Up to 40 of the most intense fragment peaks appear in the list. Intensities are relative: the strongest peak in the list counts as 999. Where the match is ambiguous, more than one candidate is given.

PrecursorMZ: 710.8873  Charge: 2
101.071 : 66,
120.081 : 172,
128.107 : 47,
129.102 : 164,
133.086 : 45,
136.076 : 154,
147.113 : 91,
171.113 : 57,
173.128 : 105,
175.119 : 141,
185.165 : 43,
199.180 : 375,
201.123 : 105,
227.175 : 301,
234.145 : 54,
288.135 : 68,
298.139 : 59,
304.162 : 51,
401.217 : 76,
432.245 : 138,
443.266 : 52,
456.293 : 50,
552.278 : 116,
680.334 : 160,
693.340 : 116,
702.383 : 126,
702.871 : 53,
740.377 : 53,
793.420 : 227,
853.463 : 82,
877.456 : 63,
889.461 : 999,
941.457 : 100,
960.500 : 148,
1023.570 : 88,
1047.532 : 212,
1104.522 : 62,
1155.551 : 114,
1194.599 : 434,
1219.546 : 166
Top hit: IIFSAPVSSSPTSK (99%)
PTMs: none | Elemental formula: C64H105N15O21 | Calculated monoisotopic mass: 1419.7609 Da | Precursor mass error: -0.6 ppm | Cleavages seen: 8 of 13 | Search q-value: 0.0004 | Protein match: SAC3 family protein A isoform X1 (LOC107781834, A0A1S3Z148) | Position in protein: 543-556 | Neutral mass: 1419.760 Da
Annotation: y1 (147.113) | y2 (234.145) | y4 (432.245) | y7 (693.340) | y9 (889.461) | y10 (960.500) | y11 (1047.532) | y12 (1194.599) | b2 (227.175) | y1-H2O (129.102) | b4-H2O (443.266) | a2 (199.180) | imm F (120.081)

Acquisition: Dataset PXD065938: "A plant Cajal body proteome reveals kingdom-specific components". The sample was sourced from Nicotiana benthamiana. Experimental condition: material: leaf nuclear fractions and isolated Cajal bodies; extract: fluorescence-activated sorted nuclei and particles, crosslink reversed; method: label-free, Orbitrap Exploris 480, top20 HCD; pooled peak list. The protease here was trypsin. These are deconvoluted peaks, so an ion of higher charge, the precursor included, can appear at its 1+ m/z.